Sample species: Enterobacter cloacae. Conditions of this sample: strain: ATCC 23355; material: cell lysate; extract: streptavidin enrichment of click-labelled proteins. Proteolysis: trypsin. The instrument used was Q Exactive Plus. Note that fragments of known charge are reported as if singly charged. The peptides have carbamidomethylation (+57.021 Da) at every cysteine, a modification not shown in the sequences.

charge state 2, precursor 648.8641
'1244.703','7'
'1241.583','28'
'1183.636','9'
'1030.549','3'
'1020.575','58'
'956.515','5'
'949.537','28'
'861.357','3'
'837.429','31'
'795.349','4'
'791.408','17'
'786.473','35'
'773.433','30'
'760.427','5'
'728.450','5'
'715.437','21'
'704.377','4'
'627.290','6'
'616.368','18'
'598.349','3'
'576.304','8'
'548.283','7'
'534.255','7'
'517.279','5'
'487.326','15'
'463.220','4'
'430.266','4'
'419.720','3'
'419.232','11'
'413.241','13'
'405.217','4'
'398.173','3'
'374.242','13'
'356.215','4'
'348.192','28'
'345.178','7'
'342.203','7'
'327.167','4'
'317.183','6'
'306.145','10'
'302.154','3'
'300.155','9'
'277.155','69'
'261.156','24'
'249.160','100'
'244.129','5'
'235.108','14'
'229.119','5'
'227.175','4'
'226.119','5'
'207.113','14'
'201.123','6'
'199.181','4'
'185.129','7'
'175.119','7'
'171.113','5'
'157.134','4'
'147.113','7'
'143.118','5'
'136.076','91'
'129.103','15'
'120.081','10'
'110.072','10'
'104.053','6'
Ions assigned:
* 249.16 = a2+
* 136.08 = imm. Y
* 277.16 = b2+
* 1020.58 = y9+
* 786.47 = y7+
* 348.19 = b3+
* 949.54 = y8+
* 261.16 = y2+
* 715.44 = y6+
* 616.37 = y5+
* 129.10 = y1-H2O+
* 487.33 = y4+
* 207.11 = int YA-CO
* 235.11 = int YA
* 374.24 = y3+
* 413.24 = int AVEL
* 306.15 = int AYA
* 300.16 = int AVE
* 1183.64 = y10+
* 342.20 = int VEL
* 147.11 = y1+
* 201.12 = int VE-CO
* 229.12 = int VE
* 244.13 = y2-NH3+
* 171.11 = int AV
* 143.12 = int AV-CO
* 463.22 = int YAVE
* 405.22 = int AYAV
* 227.18 = int LI
* 199.18 = int LI-CO
* 398.17 = int YAY
Proposed peptide: LYAYAVELINK
ID confidence: 0.99
Modified residues: none
Calculated mass: 1295.7125 Da
Intensity explained: 70%
Precursor neutral mass: 1295.714 Da
Residues whose order the peaks leave open: none